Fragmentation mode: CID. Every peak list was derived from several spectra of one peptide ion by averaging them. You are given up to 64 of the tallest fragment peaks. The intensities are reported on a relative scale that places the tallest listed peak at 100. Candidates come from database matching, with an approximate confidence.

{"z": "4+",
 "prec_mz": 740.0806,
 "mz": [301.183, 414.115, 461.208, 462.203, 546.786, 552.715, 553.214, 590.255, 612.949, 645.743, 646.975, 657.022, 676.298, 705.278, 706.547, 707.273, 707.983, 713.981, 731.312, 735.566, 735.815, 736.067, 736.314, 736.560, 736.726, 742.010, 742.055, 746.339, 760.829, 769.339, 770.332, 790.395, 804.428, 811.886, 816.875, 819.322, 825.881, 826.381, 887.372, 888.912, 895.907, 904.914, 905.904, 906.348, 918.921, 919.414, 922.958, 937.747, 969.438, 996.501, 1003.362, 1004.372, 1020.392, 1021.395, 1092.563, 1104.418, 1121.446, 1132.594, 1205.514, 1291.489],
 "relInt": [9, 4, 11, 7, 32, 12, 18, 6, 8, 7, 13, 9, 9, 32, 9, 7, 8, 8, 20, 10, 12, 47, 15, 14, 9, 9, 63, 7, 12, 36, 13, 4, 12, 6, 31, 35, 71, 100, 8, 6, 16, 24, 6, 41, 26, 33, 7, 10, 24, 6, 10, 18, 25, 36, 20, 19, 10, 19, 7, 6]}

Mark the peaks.
301.18 is y3 +GPK | 461.21 is y4 +C[Carbamidomethyl] | 590.26 is y5 +E | 705.28 is y6 +D | 819.32 is y7 +N | 906.35 is y8 +S | 1020.39 is y9 +N | 1121.45 is y10 +T | 746.34 is b7 | 769.34 is b13++ | 825.88 is b14++ +L | 918.92 is b15++ +W | 612.95 is b15+++ | 969.44 is b16++ +T | 1003.36 is y9-NH3 | 1104.42 is y10-NH3 | 552.72 is y10-NH3++ | 645.74 is y11-NH3++ | 760.83 is b13-NH3++ | 816.88 is b14-H2O++ | 735.57 is precursor-H2O++++ | 735.82 is precursor-NH3++++ | 462.20 is y4 isotope | 826.38 is b14++ isotope | 919.41 is b15++ isotope

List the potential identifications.
EAVPHPDDRVEYELWTNSNDEC[Carbamidomethyl]GPK (99%)

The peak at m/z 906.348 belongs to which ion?
The ion y8 gives the peak at m/z 906.348; it corresponds to the last 8 residues (SNDECGPK), charge 1+.

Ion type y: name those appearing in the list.
y3, y4, y5, y6, y7, y8, y9 and y10.